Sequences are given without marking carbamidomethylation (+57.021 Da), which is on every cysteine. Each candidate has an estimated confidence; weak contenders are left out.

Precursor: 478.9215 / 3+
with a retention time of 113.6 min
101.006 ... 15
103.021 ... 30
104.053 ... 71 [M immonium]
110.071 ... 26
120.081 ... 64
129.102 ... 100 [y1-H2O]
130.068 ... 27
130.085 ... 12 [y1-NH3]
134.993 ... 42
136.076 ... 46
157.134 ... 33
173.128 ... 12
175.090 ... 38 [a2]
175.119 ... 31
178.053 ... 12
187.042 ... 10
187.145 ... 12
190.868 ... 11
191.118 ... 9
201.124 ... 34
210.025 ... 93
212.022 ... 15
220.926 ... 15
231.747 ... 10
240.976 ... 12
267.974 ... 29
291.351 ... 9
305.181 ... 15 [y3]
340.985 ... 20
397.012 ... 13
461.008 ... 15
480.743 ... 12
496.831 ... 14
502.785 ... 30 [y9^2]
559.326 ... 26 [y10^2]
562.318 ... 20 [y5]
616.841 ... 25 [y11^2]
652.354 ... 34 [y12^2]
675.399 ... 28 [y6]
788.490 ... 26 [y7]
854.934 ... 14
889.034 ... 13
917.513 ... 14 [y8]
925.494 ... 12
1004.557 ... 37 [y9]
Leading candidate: MADLSELLKEGTK - very strong
PTMs: none
Formula: C61H107N15O22S
Theoretical neutral mass: 1433.7436 Da
Precursor mass error: -0.6 ppm
Share of listed intensity explained: 40%
Backbone bonds with an ion: 9 of 12

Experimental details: The study covers Homo sapiens and Mus musculus. Proteins were cut into peptides with trypsin. The spectra were recorded on Q Exactive.